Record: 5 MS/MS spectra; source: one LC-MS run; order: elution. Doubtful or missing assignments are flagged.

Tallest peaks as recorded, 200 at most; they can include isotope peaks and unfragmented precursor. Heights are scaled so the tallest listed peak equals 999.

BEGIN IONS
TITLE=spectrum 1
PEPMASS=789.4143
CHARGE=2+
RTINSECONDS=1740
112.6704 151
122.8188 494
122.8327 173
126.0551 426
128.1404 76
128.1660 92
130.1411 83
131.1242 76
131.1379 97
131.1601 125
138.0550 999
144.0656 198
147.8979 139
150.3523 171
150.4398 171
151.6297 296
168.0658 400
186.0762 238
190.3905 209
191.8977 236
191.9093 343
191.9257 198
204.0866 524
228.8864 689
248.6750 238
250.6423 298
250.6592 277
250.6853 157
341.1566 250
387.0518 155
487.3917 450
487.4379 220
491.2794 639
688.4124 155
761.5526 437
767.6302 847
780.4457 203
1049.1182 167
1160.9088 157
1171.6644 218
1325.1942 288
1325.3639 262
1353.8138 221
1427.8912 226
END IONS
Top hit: unidentified
Precursor neutral mass: 1576.814 Da

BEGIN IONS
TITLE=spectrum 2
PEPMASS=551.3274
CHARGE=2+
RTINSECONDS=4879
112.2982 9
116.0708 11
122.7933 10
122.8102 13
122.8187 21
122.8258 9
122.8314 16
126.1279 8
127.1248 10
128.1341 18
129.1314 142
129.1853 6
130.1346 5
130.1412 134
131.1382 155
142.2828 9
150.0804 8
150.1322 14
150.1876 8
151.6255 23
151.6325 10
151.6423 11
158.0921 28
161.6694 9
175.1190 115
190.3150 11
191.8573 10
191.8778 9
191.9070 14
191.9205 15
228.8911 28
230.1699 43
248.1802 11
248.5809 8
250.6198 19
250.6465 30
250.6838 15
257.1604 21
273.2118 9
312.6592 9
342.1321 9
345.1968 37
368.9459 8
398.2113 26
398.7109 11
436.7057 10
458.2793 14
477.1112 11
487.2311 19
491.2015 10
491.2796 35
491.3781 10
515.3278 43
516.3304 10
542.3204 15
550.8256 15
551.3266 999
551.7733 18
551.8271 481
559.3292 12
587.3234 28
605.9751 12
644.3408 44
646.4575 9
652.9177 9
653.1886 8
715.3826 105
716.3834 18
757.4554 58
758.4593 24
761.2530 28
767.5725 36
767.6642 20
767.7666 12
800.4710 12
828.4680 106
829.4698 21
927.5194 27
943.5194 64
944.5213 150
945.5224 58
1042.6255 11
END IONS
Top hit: (tmt)-DLEGALVR
Posterior probability: 90%
Precursor mass error: +0.9 ppm
Protein's organism: Lacticaseibacillus rhamnosus
Precursor neutral mass: 1100.640 Da
Order not shown by the fragments: none
Ion assignments: y1 at 175.1190 | y5 at 515.3278 | y7 at 757.4554 | b1 at 345.1968 | b2 at 458.2793 | b3 at 587.3234 | b4 at 644.3408 | b5 at 715.3826 | b6 at 828.4680 | b7 at 927.5194 | y1-NH3 at 158.0921 | y2-NH3 at 257.1604 | a3 at 559.3292 | a6 at 800.4710 | precursor-H2O^2 at 542.3204 | precursor^2 at 551.3266 | intact tag at 230.1699 | reporter ion at 126.1279 | reporter ion at 127.1248 | reporter ion at 128.1341 | reporter ion at 129.1314 | reporter ion at 130.1346 | reporter ion at 130.1412 | reporter ion at 131.1382 | y5+i at 516.3304 | precursor^2+i at 551.8271 | b5+i at 716.3834 | y7+i at 758.4593 | b6+i at 829.4698

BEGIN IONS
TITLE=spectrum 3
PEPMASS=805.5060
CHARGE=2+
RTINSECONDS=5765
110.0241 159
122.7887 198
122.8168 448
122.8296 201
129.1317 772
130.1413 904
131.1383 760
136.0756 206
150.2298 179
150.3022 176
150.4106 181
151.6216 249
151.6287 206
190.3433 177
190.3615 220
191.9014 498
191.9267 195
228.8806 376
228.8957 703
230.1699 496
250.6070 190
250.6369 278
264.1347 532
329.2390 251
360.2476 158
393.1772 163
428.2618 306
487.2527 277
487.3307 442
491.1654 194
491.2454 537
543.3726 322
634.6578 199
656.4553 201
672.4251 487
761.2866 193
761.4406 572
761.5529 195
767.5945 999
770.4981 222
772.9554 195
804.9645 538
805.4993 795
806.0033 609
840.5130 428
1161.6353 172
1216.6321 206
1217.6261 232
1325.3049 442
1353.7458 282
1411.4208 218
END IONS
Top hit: (tmt)-VTILNPAPAQK(tmt)
Posterior probability: 75%
Other possibilities: anything else, 25%
Precursor neutral mass: 1608.997 Da
Ion assignments: y4 at 672.4251 | y6 at 840.5130 | b1 at 329.2390 | b3 at 543.3726 | b4 at 656.4553 | b5 at 770.4981 | intact tag at 230.1699 | reporter ion at 129.1317 | reporter ion at 130.1413 | reporter ion at 131.1383

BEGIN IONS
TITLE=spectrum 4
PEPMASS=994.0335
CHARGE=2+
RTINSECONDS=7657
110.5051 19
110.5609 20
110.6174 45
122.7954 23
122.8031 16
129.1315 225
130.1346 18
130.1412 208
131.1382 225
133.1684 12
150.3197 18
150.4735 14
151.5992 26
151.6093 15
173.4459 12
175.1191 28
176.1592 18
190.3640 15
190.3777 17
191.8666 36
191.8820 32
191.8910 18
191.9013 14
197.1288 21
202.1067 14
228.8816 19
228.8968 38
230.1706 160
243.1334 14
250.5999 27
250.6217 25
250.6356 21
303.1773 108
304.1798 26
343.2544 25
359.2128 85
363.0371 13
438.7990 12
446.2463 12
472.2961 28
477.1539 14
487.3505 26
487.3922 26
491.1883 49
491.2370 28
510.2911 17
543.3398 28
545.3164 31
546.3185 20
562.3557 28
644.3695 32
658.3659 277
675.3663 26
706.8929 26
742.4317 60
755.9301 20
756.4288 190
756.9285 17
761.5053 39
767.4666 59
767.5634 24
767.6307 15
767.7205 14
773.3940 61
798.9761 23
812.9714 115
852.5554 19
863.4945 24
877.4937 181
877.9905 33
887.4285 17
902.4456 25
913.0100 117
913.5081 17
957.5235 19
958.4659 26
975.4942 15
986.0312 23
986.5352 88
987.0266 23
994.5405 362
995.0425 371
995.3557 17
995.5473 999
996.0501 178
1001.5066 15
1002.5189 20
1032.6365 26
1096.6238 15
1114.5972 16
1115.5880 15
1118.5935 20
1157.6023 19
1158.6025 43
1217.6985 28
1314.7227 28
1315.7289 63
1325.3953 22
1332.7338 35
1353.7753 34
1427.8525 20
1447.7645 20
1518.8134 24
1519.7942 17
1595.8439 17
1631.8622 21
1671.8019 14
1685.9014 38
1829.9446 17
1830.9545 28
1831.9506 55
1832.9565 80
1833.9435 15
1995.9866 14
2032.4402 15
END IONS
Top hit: (tmt)-LSDENNVISALAIDQR
Posterior probability: 60%
Other possibilities: anything else, 40%
Precursor neutral mass: 1986.052 Da
Ion assignments: y1 at 175.1191 | y2 at 303.1773 | b1 at 343.2544 | b3 at 545.3164 | b6 at 902.4456 | b7 at 1001.5066 | b8 at 1114.5972 | intact tag at 230.1706 | reporter ion at 129.1315 | reporter ion at 130.1346 | reporter ion at 130.1412 | reporter ion at 131.1382 | y2+i at 304.1798 | b3+i at 546.3185

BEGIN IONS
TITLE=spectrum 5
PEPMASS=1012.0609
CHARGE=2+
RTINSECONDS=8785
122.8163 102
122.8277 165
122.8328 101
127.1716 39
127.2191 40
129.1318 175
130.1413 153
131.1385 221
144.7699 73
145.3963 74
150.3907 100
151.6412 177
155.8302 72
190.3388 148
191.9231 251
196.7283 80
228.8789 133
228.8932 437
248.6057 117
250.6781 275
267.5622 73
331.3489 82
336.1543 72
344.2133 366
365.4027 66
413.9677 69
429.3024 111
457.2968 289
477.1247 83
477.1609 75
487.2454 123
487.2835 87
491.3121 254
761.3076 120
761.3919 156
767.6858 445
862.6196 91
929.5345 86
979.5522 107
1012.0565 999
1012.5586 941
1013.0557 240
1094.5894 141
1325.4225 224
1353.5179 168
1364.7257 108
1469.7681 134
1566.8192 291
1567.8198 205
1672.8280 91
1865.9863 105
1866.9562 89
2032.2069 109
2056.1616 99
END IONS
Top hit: (tmt)-NLPFIDDITVSQIYR
Posterior probability: 80%
Other possibilities: anything else, 20%
Precursor neutral mass: 2022.107 Da
Ion assignments: y8 at 979.5522 | y9 at 1094.5894 | y12 at 1469.7681 | y13 at 1566.8192 | b1 at 344.2133 | b2 at 457.2968 | b6 at 929.5345 | a2 at 429.3024 | precursor^2 at 1012.0565 | reporter ion at 129.1318 | reporter ion at 130.1413 | reporter ion at 131.1385 | precursor^2+i at 1012.5586 | precursor^2+2i at 1013.0557 | y13+i at 1567.8198

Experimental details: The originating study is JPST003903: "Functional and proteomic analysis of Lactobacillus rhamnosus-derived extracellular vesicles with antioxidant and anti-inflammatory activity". The sample was obtained from Lacticaseibacillus rhamnosus. The study compares the proteomes of naturally secreted extracellular vesicles (EVs) and artificially generated cell-derived vesicles (CDVs) from a water kefir isolate of Lactobacillus rhamnosus. The vesicle types were also compared in antioxidant and anti-inflammatory cell assays. Six samples were TMT 6-plex labelled and pooled into one LC-MS/MS run. Vesicles lysed in 8 M urea, reduced with DTT, alkylated with iodoacetamide, trypsin digested, C18 desalted, TMT 6-plex labelled and pooled; nano-LC on PepMap C18 50 cm, 180 min gradient, Orbitrap Exploris 480. Conditions of this sample: strain: BS-Pro-8 (KCTC 15876BP); material: bacterial vesicles (extracellular vesicles and cell-derived vesicles, pooled); method: TMT 6-plex, nano-LC C18, Orbitrap Exploris 480; tmt channels: extracellular vesicles and cell-derived vesicles. The peptides result from digestion with trypsin. The method of fragmentation was HCD.